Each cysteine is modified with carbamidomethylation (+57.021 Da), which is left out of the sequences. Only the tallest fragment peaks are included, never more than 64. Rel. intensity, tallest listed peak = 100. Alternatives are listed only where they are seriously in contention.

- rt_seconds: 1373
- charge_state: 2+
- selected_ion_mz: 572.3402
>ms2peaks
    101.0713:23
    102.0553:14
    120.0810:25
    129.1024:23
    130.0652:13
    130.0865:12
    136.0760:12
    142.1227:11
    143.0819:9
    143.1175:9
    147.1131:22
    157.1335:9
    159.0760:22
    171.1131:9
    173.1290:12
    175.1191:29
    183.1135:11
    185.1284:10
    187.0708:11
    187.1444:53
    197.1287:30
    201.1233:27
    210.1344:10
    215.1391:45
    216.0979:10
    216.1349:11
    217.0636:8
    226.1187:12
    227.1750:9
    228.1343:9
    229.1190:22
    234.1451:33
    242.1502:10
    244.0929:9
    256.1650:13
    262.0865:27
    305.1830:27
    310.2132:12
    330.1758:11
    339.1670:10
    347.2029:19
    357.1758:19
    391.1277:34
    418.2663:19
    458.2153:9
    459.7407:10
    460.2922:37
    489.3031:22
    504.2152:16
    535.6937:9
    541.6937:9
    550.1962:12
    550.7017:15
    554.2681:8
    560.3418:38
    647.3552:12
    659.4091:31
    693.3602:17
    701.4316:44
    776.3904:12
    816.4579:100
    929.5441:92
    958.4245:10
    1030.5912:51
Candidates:
- ITLDQILTAR - very strong, 99%
Modified residues: none
Molecular formula: C50H90N14O16
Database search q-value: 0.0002
From protein: HDOD domain-containing protein (VC_A0034, Q9KND1)
Position in protein: 55-64
Stretches of unproven order: Q5-I6, T8-A9
What each peak is: 101.0713 = imm Q; 175.1191 = y(1); 187.1444 = a(2); 197.1287 = b(2)-H2O; 215.1391 = b(2); 310.2132 = b(3)-H2O; 330.1758 = y(3)-NH3; 347.2029 = y(3); 357.1758 = int(LDQ); 460.2922 = y(4); 701.4316 = y(6); 816.4579 = y(7); 929.5441 = y(8); 1030.5912 = y(9)

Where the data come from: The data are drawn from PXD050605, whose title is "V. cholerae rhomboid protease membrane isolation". The sample is from Vibrio cholerae O1 biovar El Tor str. N16961. Sample details: strain: N16961; material: membrane fraction; fraction: gel band 10. For digestion, trypsin was used. Acquisition was done on Orbitrap Fusion Lumos.